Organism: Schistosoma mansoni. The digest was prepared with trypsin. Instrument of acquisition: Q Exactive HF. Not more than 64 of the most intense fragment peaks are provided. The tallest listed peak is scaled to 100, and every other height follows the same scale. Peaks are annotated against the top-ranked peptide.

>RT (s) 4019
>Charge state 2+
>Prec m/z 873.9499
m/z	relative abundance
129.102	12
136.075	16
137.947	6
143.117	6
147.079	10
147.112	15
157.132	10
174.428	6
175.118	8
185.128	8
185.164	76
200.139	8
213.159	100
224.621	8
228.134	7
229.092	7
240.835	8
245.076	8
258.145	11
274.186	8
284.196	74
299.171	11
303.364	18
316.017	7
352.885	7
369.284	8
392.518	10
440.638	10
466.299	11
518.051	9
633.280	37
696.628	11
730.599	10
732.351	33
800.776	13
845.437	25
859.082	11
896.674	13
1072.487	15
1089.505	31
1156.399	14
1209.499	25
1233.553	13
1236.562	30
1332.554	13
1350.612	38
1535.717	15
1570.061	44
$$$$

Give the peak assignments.
129.102 is y1-18, 147.112 is y1, 157.132 is internal AL-28, 185.128 is internal AL, 185.164 is a2, 200.139 is internal LN-28, 213.159 is b2, 228.134 is internal LN, 229.092 is internal NN, 245.076 is internal DE, 258.145 is y2-18, 284.196 is b3, 299.171 is internal ALN, 633.280 is y5, 732.351 is y6, 845.437 is y7, 1072.487 is y9-17, 1089.505 is y9, 1236.562 is y10, 1350.612 is y11

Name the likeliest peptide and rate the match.
LVALNFDEIVNNEEK (99%)

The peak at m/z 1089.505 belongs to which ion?
The peak at m/z 1089.505 is y9: the last 9 residues (DEIVNNEEK), charge 1+.

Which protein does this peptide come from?
Probable protein disulfide-isomerase ER-60 (P38658), residues 363 to 377; the same sequence is also encoded elsewhere (other genes: 1).

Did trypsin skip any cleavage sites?
None present.

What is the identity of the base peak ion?
The ion b2 gives the peak at m/z 213.159; it corresponds to the first 2 residues (LV), charge 1+.